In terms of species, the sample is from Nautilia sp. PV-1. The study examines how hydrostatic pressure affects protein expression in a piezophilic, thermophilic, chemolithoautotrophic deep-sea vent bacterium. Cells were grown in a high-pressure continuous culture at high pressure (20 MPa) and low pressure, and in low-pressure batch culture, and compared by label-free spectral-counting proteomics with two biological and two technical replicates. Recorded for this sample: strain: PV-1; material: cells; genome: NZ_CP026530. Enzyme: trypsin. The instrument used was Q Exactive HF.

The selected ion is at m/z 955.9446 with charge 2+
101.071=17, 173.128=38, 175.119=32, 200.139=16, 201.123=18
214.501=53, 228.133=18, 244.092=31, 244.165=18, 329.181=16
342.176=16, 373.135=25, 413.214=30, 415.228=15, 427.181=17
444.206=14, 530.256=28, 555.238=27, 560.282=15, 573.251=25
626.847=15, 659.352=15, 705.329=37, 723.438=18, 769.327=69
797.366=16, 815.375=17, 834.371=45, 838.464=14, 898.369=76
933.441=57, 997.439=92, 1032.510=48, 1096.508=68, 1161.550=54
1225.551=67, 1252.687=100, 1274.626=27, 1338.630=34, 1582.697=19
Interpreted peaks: y1 +R 175.119; y6 769.327; y7 +E 898.369; y8 +V 997.439; y9 +V 1096.508; y10 +E 1225.551; y11 +L 1338.630; y13 +DE 1582.697; b2 +SL 201.123; b3 +Q 329.181; b4 +D 444.206; b5 +E 573.251; b7 +LE 815.375; y6-CH4SO 705.329; y7-CH4SO 834.371; y8-CH4SO 933.441; y9-CH4SO 1032.510; y10-CH4SO 1161.550; y11-CH4SO 1274.626; b4-NH3 427.181; b5-H2O 555.238; b7-H2O 797.366; a2 173.128; int QD 244.092; int QDE 373.135; Q immonium 101.071
Match: SLQDELEVVEGM[Oxidation]QFDR
Confidence in the match: 0.99
Calculated monoisotopic mass: 1909.8728 Da | Precursor mass error: +1.0 ppm | Intensity explained: 73% | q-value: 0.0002 | Order taken from the database: S1-L2, G11-D15